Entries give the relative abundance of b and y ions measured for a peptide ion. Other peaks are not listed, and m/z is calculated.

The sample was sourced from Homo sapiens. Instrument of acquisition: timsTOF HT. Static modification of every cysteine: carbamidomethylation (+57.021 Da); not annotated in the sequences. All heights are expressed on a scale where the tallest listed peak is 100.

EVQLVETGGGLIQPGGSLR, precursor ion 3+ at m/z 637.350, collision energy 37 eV
569.329 50 b5
586.331 42 y6
606.838 41 y13++
671.360 100 y14++
720.894 52 y15++
777.436 54 y16++
841.465 44 y17++

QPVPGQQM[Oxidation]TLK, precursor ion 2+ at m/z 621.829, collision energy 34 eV
325.187 40 b3
479.261 66 b5
821.419 34 y7
918.471 100 y8
1017.540 91 y9

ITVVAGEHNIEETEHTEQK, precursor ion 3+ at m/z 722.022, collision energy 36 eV
413.276 37 b4
484.313 43 b5
505.262 48 y4
517.785 70 b10++
642.321 80 y5
747.845 64 y12++
840.877 100 y14++
876.395 43 y15++
925.929 75 y16++
975.464 80 y17++
1025.987 50 y18++
1130.496 57 y9
1243.580 38 y10

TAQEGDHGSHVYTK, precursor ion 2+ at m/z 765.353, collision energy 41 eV
248.160 66 y2
301.151 52 b3
411.224 100 y3
430.193 14 b4
487.215 11 b5
510.292 44 y4
602.242 39 b6
647.351 51 y5
734.383 24 y6
739.301 63 b7
791.405 41 y7
796.322 16 b8
883.354 22 b9
928.464 73 y8
1020.413 51 b10
1043.490 17 y9
1100.512 56 y10
1119.481 55 b11
1229.555 33 y11
1282.545 15 b12
1357.613 11 y12
1383.592 20 b13

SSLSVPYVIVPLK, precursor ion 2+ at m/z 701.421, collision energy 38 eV
175.071 1 b2
260.197 2 y2
288.155 6 b3
357.250 27 y3
375.187 12 b4
456.318 12 y4
474.256 4 b5
569.402 6 y5
571.309 1 b6
668.471 5 y6
734.372 1 b7
831.534 6 y7
833.440 1 b8
928.587 100 y8
946.524 1 b9
1027.655 8 y9
1045.593 1 b10
1114.687 10 y10
1227.771 1 y11
1314.803 1 y12

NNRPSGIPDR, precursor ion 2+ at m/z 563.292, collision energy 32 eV
385.194 56 b3
387.199 65 y3
557.304 39 y5
626.300 81 b6
644.336 55 y6
739.385 100 b7
741.389 89 y7
951.464 95 b9

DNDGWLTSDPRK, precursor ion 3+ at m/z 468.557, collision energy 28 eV
230.077 48 b2
352.190 52 y6++
400.267 100 y3
402.126 41 b4
515.294 43 y4
530.283 44 y9++
602.326 24 y5
701.289 32 b6
703.373 56 y6
816.457 32 y7

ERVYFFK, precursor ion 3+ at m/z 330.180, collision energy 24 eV
286.151 40 b2
294.181 100 y2
385.219 45 b3
430.245 38 y6++
441.250 73 y3
548.283 52 b4
604.313 56 y4

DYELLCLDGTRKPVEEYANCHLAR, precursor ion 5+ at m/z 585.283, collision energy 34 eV
279.098 36 b2
328.668 100 y5++
359.240 48 y3
408.140 65 b3
421.208 59 y7++
496.299 58 y4
502.740 68 y8++
521.224 61 b4
567.261 55 y9++
631.783 60 y10++
656.330 29 y5
770.373 60 y6
781.388 36 b13++
841.410 34 y7
950.976 49 y16++
1004.473 41 y8
1008.489 49 y17++
1065.031 56 y18++
1133.516 49 y9
1145.047 56 y19++
1262.558 31 y10

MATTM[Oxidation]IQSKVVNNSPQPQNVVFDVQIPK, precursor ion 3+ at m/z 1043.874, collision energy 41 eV
244.166 51 y2
304.133 22 b3
357.250 51 y3
485.308 26 y4
552.216 30 b5
554.280 32 b10++
579.830 66 y10++
584.377 50 y5
660.836 33 b12++
665.300 24 b6
692.385 99 y12++
699.404 18 y6
717.858 63 b13++
761.374 98 b14++
793.358 34 b7
804.941 100 y14++
809.900 62 b15++
846.472 49 y7
848.457 58 y15++
873.929 73 b16++
880.390 26 b8
905.478 28 y16++
945.540 49 y8
962.500 39 y17++
1008.485 57 b9
1012.034 59 y18++
1043.506 26 b19++
1044.609 24 y9
1061.568 38 y19++
1093.041 40 b20++
1107.554 24 b10
1125.616 20 y20++
1142.575 38 b21++
1158.652 52 y10
1169.132 24 y21++
1206.622 15 b11
1216.109 34 b22++
1233.161 40 y22++
1323.157 59 b24++
1363.221 51 y24++
1383.763 43 y12
1434.708 29 b13
1443.728 25 b26++
1521.740 30 b14
1608.874 19 y14

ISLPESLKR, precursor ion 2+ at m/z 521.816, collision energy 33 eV
201.123 3 b2
303.214 4 y2
416.298 3 y3
503.330 31 y4
540.303 3 b5
632.373 21 y5
729.425 100 y6
842.509 13 y7
929.541 7 y8

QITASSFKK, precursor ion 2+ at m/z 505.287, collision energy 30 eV
422.276 51 y3
509.308 37 y4
596.340 99 y5
667.377 77 y6
768.425 100 y7
863.462 23 b8